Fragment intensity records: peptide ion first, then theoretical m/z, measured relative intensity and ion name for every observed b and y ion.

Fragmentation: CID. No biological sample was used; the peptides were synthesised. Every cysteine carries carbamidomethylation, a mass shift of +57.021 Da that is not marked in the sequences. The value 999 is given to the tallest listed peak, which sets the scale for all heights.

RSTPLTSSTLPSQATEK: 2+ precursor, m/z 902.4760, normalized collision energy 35
m/z: 345.188; ab: 30; assignment: b3+
m/z: 377.203; ab: 70; assignment: y3+
m/z: 448.240; ab: 50; assignment: y4+
m/z: 555.325; ab: 60; assignment: b5+
m/z: 576.299; ab: 20; assignment: y5+
m/z: 656.373; ab: 60; assignment: b6+
m/z: 663.331; ab: 30; assignment: y6+
m/z: 678.859; ab: 10; assignment: b13++
m/z: 714.378; ab: 50; assignment: b14++
m/z: 743.405; ab: 90; assignment: b7+
m/z: 760.384; ab: 669; assignment: y7+
m/z: 764.902; ab: 20; assignment: b15++
m/z: 780.909; ab: 20; assignment: y15++
m/z: 829.423; ab: 20; assignment: b16++
m/z: 830.437; ab: 50; assignment: b8+
m/z: 873.468; ab: 90; assignment: y8+
m/z: 931.484; ab: 110; assignment: b9+
m/z: 974.515; ab: 30; assignment: y9+
m/z: 1044.568; ab: 999; assignment: b10+
m/z: 1061.547; ab: 40; assignment: y10+
m/z: 1141.621; ab: 30; assignment: b11+
m/z: 1148.579; ab: 70; assignment: y11+
m/z: 1228.653; ab: 70; assignment: b12+
m/z: 1249.627; ab: 50; assignment: y12+
m/z: 1356.712; ab: 90; assignment: b13+
m/z: 1427.749; ab: 120; assignment: b14+
m/z: 1459.764; ab: 50; assignment: y14+
m/z: 1528.797; ab: 50; assignment: b15+
m/z: 1560.812; ab: 20; assignment: y15+
m/z: 1657.839; ab: 70; assignment: b16+

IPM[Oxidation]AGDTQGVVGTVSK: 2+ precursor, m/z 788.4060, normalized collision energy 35
m/z: 234.145; ab: 20; assignment: y2+
m/z: 333.213; ab: 30; assignment: y3+
m/z: 429.217; ab: 30; assignment: b4+
m/z: 434.261; ab: 20; assignment: y4+
m/z: 486.238; ab: 20; assignment: b5+
m/z: 488.277; ab: 50; assignment: y10++
m/z: 491.282; ab: 160; assignment: y5+
m/z: 590.351; ab: 160; assignment: y6+
m/z: 601.265; ab: 100; assignment: b6+
m/z: 683.338; ab: 90; assignment: y14++
m/z: 689.419; ab: 20; assignment: y7+
m/z: 702.313; ab: 10; assignment: b7+
m/z: 731.864; ab: 999; assignment: y15++
m/z: 746.441; ab: 120; assignment: y8+
m/z: 830.371; ab: 30; assignment: b8+
m/z: 874.499; ab: 50; assignment: y9+
m/z: 975.547; ab: 200; assignment: y10+
m/z: 986.461; ab: 100; assignment: b10+
m/z: 1085.530; ab: 90; assignment: b11+
m/z: 1090.574; ab: 80; assignment: y11+
m/z: 1142.551; ab: 20; assignment: b12+
m/z: 1147.595; ab: 170; assignment: y12+
m/z: 1218.632; ab: 150; assignment: y13+
m/z: 1243.599; ab: 20; assignment: b13+
m/z: 1342.667; ab: 40; assignment: b14+
m/z: 1365.668; ab: 90; assignment: y14+
m/z: 1429.699; ab: 10; assignment: b15+

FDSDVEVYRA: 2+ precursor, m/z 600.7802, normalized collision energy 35
m/z: 246.156; ab: 30; assignment: y2+
m/z: 263.103; ab: 50; assignment: b2+
m/z: 409.219; ab: 90; assignment: y3+
m/z: 426.217; ab: 20; assignment: y7++
m/z: 465.162; ab: 30; assignment: b4+
m/z: 469.733; ab: 40; assignment: y8++
m/z: 508.288; ab: 60; assignment: y4+
m/z: 527.246; ab: 100; assignment: y9++
m/z: 556.256; ab: 240; assignment: b9++
m/z: 564.230; ab: 100; assignment: b5+
m/z: 637.330; ab: 150; assignment: y5+
m/z: 693.273; ab: 30; assignment: b6+
m/z: 736.399; ab: 40; assignment: y6+
m/z: 792.341; ab: 40; assignment: b7+
m/z: 851.426; ab: 10; assignment: y7+
m/z: 938.458; ab: 120; assignment: y8+
m/z: 955.404; ab: 999; assignment: b8+
m/z: 1053.485; ab: 50; assignment: y9+

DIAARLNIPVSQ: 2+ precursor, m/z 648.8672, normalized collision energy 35
m/z: 234.108; ab: 90; assignment: y2+
m/z: 430.230; ab: 919; assignment: y4+
m/z: 527.294; ab: 20; assignment: b5+
m/z: 534.812; ab: 20; assignment: y10++
m/z: 543.314; ab: 40; assignment: y5+
m/z: 575.833; ab: 20; assignment: b11++
m/z: 640.378; ab: 40; assignment: b6+
m/z: 754.421; ab: 40; assignment: b7+
m/z: 770.441; ab: 20; assignment: y7+
m/z: 867.505; ab: 999; assignment: b8+
m/z: 1063.626; ab: 60; assignment: b10+
m/z: 1150.658; ab: 30; assignment: b11+

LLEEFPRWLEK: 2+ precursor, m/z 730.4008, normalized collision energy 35
m/z: 227.175; ab: 70; assignment: b2+
m/z: 276.155; ab: 50; assignment: y2+
m/z: 356.218; ab: 60; assignment: b3+
m/z: 389.239; ab: 40; assignment: y3+
m/z: 414.740; ab: 20; assignment: y6++
m/z: 485.261; ab: 100; assignment: b4+
m/z: 488.274; ab: 80; assignment: y7++
m/z: 536.285; ab: 20; assignment: b8++
m/z: 552.795; ab: 220; assignment: y8++
m/z: 575.319; ab: 80; assignment: y4+
m/z: 592.827; ab: 10; assignment: b9++
m/z: 617.317; ab: 440; assignment: y9++
m/z: 632.329; ab: 40; assignment: b5+
m/z: 657.348; ab: 20; assignment: b10++
m/z: 673.859; ab: 420; assignment: y10++
m/z: 828.473; ab: 999; assignment: y6+
m/z: 885.483; ab: 100; assignment: b7+
m/z: 975.541; ab: 529; assignment: y7+
m/z: 1071.562; ab: 80; assignment: b8+
m/z: 1104.584; ab: 280; assignment: y8+
m/z: 1184.646; ab: 290; assignment: b9+
m/z: 1233.626; ab: 420; assignment: y9+
m/z: 1313.689; ab: 350; assignment: b10+
m/z: 1346.710; ab: 20; assignment: y10+